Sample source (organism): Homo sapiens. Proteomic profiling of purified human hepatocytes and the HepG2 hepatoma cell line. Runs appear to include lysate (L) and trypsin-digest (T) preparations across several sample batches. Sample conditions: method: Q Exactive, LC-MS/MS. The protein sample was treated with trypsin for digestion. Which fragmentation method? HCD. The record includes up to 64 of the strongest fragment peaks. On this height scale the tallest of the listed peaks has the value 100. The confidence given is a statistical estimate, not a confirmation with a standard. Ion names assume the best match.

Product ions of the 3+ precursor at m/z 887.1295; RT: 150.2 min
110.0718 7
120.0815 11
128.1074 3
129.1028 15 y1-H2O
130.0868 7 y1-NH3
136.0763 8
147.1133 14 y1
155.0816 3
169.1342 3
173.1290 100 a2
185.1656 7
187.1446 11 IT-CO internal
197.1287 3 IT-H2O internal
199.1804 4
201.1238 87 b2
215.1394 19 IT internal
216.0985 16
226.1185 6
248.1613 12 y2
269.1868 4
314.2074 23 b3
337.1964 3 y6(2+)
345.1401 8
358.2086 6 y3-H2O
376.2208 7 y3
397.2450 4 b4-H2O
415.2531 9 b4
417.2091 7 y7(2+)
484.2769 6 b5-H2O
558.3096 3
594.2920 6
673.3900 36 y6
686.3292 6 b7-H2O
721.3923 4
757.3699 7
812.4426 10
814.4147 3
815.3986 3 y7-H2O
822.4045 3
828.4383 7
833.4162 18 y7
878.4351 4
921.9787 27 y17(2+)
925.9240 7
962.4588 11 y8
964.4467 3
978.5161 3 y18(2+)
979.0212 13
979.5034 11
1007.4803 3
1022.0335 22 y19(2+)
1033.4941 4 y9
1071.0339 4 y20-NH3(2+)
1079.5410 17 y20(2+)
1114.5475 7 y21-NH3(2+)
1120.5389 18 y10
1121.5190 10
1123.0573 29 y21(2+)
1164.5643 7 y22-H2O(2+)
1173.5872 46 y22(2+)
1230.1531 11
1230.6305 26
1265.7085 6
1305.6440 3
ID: SIITSDSLAPRVDAISAEC[Carbamidomethyl]PSLQTK - almost certain, 99%
Modifications: carbamidomethylation on C19
Molecular formula: C112H191N31O41S
Theoretical neutral mass: 2658.3534 Da
Share of listed intensity explained: 73%
Bond coverage: 15 of 24
Protein match: Acyl-coenzyme A synthetase ACSM5, mitochondrial (ACSM5, Q6NUN0)
Protein positions: 165-189
Species: Homo sapiens
Observed mass: 2658.367 Da